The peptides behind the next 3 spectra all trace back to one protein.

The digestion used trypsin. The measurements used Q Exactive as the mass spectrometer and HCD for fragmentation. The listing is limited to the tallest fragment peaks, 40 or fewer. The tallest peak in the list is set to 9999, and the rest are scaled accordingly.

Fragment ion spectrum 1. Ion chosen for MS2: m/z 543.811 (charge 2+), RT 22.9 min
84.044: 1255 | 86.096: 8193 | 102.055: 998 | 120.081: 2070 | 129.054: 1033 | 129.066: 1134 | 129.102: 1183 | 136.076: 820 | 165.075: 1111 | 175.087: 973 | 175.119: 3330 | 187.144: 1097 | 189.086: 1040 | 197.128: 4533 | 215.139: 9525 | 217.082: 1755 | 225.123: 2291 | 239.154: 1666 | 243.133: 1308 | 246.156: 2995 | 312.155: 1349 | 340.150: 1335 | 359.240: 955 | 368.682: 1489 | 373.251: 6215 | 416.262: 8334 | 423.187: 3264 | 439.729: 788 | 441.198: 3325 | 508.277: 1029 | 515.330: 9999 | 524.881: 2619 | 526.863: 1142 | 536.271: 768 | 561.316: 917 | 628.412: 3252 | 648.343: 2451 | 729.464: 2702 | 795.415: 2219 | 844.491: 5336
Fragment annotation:
175.119 y1+
246.156 y2+
359.240 y3+
416.262 y4+
515.330 y5+
628.412 y6+
729.464 y7+
844.491 y8+
243.133 b2+
225.123 b2-H2O+
340.150 b3-H2O+
441.198 b4-H2O+
102.055 a1+
215.139 a2+
189.086 int. DT-CO
217.082 int. DT
84.044 imm E-H2O
86.096 imm L/I
Peptide: EIDTLVGIAR
How sure: near certain

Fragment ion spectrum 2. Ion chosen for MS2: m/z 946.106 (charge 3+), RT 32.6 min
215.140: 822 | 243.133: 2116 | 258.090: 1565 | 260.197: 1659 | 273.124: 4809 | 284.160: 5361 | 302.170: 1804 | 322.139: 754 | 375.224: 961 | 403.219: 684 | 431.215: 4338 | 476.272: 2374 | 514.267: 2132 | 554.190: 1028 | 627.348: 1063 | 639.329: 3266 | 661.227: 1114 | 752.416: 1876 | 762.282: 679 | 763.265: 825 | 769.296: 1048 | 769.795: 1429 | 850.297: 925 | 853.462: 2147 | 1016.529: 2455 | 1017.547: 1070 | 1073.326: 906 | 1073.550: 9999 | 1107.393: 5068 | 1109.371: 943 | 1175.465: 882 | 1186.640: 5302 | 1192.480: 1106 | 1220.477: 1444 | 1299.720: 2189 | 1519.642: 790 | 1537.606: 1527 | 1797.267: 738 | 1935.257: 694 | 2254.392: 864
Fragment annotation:
260.197 y2+
375.224 y3+
476.272 y4+
639.329 y5+
752.416 y6+
853.462 y7+
1016.529 y8+
1073.550 y9+
1186.640 y10+
1299.720 y11+
302.170 b3+
431.215 b4+
1192.480 b11+
1537.606 b14+
284.160 b3-H2O+
1175.465 b11-NH3+
403.219 a4+
215.140 int. TI
243.133 int. IE
258.090 int. PC[+57.0215]
322.139 int. GYT
661.227 int. PC[+57.0215]SSND
Peptide: STIEPC[+57.0215]SSNDTC[+57.0215]NALLGYTLYTDLK
How sure: near certain

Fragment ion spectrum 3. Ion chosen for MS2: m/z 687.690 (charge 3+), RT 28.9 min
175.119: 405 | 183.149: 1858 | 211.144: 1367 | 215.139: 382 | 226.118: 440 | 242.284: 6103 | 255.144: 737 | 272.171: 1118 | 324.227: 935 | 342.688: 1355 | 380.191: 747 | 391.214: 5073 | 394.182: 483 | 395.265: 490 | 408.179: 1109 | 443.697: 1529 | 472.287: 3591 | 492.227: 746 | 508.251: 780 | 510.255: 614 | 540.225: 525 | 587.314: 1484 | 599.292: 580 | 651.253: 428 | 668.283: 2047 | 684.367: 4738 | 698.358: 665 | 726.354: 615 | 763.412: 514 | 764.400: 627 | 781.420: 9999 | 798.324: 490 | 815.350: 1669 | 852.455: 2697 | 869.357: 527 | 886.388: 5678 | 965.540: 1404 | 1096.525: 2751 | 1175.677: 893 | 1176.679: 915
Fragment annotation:
175.119 y1+
272.171 y2+
472.287 y4+
587.314 y5+
684.367 y6+
342.688 y6++
781.420 y7+
391.214 y7++
852.455 y8+
965.540 y9+
1175.677 y11+
540.225 b5+
668.283 b6+
815.350 b7+
886.388 b8+
1096.525 b10+
255.144 y2-NH3+
763.412 y7-H2O+
764.400 y7-NH3+
651.253 b6-NH3+
798.324 b7-NH3+
869.357 b8-NH3+
183.149 int. PL-CO
211.144 int. PL
226.118 int. PQ
324.227 int. PLL
380.191 int. PGPQ
395.265 int. APLL
508.251 int. PGPQQ
510.255 int. PPDTV
1176.679 y11+ 13C
Peptide: C[+57.0215]PGPQQFAPLLAPPDTVPR
How sure: near certain

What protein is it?
LysM domain-containing GPI-anchored protein 1 (LYM1, Q93ZH0, Arabidopsis thaliana).

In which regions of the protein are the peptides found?
STIEPCSSNDTCNALLGYTLYTDLK (29-53), EIDTLVGIAR (182-191), CPGPQQFAPLLAPPDTVPR (325-343).

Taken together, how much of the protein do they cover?
54 of 416 residues; coverage 13%.